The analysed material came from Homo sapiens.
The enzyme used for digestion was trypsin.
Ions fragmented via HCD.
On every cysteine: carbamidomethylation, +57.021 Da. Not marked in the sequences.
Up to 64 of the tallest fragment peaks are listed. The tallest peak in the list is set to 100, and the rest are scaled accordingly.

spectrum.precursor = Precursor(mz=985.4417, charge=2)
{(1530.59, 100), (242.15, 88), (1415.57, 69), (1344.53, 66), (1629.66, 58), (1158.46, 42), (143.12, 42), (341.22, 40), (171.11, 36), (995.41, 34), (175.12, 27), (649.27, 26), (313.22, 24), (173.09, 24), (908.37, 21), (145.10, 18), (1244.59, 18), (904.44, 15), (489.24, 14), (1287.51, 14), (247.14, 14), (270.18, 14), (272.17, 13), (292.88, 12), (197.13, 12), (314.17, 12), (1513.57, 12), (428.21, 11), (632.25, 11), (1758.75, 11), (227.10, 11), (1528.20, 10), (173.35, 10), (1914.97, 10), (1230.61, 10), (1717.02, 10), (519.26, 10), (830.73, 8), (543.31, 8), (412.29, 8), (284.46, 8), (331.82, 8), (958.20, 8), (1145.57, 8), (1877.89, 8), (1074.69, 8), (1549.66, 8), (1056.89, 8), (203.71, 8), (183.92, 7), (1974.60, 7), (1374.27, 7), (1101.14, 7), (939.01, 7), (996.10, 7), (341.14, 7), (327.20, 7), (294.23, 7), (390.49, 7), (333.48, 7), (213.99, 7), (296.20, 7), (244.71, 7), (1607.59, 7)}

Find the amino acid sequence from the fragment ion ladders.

Charge 2+ and m/z 985.4417 put the neutral mass of the precursor at 1968.869 Da.

Take water plus a proton (19.018) as the start and read the y series from the C-terminus:
y1 175.12: +156.10 = R
y? 489.24: +314.12 = perhaps Q + W (order unknown)
y? 649.27: +160.03 = C(+57.02)
y? 908.37: +259.10 = perhaps C(+57.02) + V, or M + Q (order unknown)
y? 995.41: +87.04 = S
y? 1158.46: +163.05 = Y
y? 1287.51: +129.05 = E
y? 1344.53: +57.02 = G
y? 1415.57: +71.04 = A
y? 1530.59: +115.02 = D
y? 1629.66: +99.07 = V
From the last y ion to the whole peptide (MH+): 340.22 = an open gap

b series, read from the N-terminus, starting from a proton (1.007):
b2 171.11: +170.10 = perhaps A + V, or G + L/I (order unknown)
b3 242.15: +71.04 = A
b4 341.22: +99.07 = V

Result: (170.10 Da)AVVDAGEYS(259.10 Da)C(314.12 Da)R, incomplete where a mass is shown.

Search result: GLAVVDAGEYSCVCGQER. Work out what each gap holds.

170.10 Da is GL, whose residues add up to 170.106.
259.10 Da is C(+57.02)V, whose residues add up to 259.099.
314.12 Da is GQE, whose residues add up to 314.123.
Calculated mass 1968.867 Da; observed 1968.869 Da.

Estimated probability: 99%
Ions assigned: a2 (143.12), b2 (171.11), y1 (175.12), b3 (242.15), int. AVV (270.18), a4 (313.22), int. VVD (314.17), b4 (341.22), y4 (489.24), y5-NH3 (632.25), y5 (649.27), y7 (908.37), y8 (995.41), y9 (1158.46), y10 (1287.51), y11 (1344.53), y12 (1415.57), y13-NH3 (1513.57), y13 (1530.59), y14 (1629.66)